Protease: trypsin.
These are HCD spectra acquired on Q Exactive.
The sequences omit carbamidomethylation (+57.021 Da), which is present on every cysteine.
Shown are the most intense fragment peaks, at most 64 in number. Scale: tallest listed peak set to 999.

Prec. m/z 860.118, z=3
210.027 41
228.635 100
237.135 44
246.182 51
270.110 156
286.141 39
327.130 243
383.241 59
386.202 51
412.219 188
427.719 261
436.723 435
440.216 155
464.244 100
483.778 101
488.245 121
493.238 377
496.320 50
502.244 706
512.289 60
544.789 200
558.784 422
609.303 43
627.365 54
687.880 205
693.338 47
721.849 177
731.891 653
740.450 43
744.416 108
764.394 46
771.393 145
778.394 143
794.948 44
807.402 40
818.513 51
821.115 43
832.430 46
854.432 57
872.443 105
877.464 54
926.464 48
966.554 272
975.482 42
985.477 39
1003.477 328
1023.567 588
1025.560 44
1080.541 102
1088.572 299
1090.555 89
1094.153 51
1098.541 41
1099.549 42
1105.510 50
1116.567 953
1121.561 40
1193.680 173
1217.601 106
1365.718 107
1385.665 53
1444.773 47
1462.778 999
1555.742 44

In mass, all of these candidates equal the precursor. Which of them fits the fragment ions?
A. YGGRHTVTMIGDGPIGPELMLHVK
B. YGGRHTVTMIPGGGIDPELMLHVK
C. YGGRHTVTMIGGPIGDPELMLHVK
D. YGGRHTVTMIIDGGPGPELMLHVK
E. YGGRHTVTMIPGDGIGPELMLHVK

Select E (YGGRHTVTMIPGDGIGPELMLHVK). Matched ions (b and y): 24 for A, 20 for B, 19 for C, 23 for D and 27 for E.

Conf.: 99%
Labelled peaks:
m/z 246.182: y2
m/z 383.241: y3
m/z 496.320: y4
m/z 627.365: y5
m/z 740.450: y6
m/z 966.554: y8
m/z 483.778: y8^2
m/z 1023.567: y9
m/z 512.289: y9^2
m/z 1193.680: y11
m/z 1365.718: y13
m/z 1462.778: y14
m/z 731.891: y14^2
m/z 286.141: b5^2
m/z 771.393: b7
m/z 386.202: b7^2
m/z 872.443: b8
m/z 436.723: b8^2
m/z 1003.477: b9
m/z 502.244: b9^2
m/z 1116.567: b10
m/z 558.784: b10^2
m/z 1385.665: b13
m/z 693.338: b13^2
m/z 721.849: b14^2
m/z 778.394: b15^2
m/z 1098.541: b21^2
m/z 1444.773: y14-H2O
m/z 427.719: b8-H2O^2
m/z 985.477: b9-H2O
m/z 493.238: b9-H2O^2
m/z 1099.549: b10-NH3
m/z 975.482: a9
m/z 1088.572: a10
m/z 854.432: precursor-NH3^3
m/z 237.135: internal HV
m/z 270.110: internal PGD
m/z 327.130: internal PGDG
m/z 440.216: internal PGDGI